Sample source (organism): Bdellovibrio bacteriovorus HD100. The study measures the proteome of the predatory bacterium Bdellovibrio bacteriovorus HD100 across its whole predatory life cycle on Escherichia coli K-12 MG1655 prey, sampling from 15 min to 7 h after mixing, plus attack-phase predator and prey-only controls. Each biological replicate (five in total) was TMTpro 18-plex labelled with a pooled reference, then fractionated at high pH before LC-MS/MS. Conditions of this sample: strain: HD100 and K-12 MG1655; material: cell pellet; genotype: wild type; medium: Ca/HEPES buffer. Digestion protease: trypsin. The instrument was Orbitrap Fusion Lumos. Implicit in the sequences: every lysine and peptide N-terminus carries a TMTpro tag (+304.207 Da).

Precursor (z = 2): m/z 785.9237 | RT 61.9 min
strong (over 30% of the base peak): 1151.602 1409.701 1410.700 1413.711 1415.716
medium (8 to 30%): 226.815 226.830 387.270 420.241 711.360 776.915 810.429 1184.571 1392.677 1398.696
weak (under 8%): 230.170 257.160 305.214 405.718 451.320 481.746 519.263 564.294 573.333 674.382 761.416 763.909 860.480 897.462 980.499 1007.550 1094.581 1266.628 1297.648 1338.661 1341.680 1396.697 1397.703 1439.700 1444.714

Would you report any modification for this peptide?
No.

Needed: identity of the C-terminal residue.
The residue is arginine (R).

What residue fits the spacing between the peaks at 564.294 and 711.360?
The peaks are 147.066 apart, matching phenylalanine (F) with residue mass 147.068.

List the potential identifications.
DGSFVSTGELVR, 99%

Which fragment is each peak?
257.160 → y2-17
305.214 → whole tag
387.270 → y3
420.241 → b1
564.294 → b3
573.333 → y5
674.382 → y6
711.360 → b4
761.416 → y7
776.915 → p-18^2+
810.429 → b5
860.480 → y8
897.462 → b6
980.499 → b7-18
1007.550 → y9
1094.581 → y10
1151.602 → y11
1184.571 → b9
1297.648 → b10